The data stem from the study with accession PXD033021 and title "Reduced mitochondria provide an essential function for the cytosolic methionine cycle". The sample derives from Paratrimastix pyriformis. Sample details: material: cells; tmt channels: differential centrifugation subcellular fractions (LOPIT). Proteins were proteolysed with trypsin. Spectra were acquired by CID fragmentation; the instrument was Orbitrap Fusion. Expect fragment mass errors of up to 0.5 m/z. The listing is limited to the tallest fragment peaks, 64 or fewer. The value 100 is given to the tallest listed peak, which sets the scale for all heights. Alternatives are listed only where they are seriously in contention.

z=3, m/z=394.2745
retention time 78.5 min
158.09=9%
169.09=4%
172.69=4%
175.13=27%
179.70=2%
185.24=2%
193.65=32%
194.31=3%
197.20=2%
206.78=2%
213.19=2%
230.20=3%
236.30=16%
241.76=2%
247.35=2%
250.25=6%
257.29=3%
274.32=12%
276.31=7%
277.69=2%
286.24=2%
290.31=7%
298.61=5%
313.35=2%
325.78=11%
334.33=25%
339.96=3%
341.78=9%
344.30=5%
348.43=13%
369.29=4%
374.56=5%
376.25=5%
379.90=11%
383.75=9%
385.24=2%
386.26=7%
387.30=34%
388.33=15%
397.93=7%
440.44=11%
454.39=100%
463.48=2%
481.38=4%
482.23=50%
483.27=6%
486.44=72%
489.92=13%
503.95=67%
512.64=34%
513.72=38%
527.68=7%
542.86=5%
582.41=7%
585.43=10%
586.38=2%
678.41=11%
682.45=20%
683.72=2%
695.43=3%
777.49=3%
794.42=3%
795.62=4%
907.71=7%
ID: [+229.1629]-RLPVVLVR
Match confidence: high, 99%
Molecular formula: C52[13C]4H102N15[15N]O11; Intensity explained: 57%; Backbone bonds with an ion: 7 of 7; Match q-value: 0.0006; Protein match: U3 small nucleolar ribonucleoprotein IMP3 (PAPYR_6780, A0ABQ8UEH6); Protein positions: 109-116; Precursor neutral mass: 1179.802 Da; Residues the ladder does not order: none
Fragment annotation: 454.39 [b6 2+]; 486.44 [y4]; 503.95 [b7 2+]; 387.30 [y3]; 193.65 [b1 2+]; 175.13 [y1]; 682.45 [y6]; 348.43 [b4 2+]; 274.32 [y2]; 585.43 [y5]; 158.09 [y1-NH3]; 341.78 [y6 2+]; 907.71 [b6]; 386.26 [b1]; 397.93 [b5 2+]; 250.25 [b2 2+]; 369.29 [y3-H2O]; 795.62 [y7]; 481.38 [b2-H2O]; 794.42 [b5]; 695.43 [b4]; 586.38 [y5 M+1]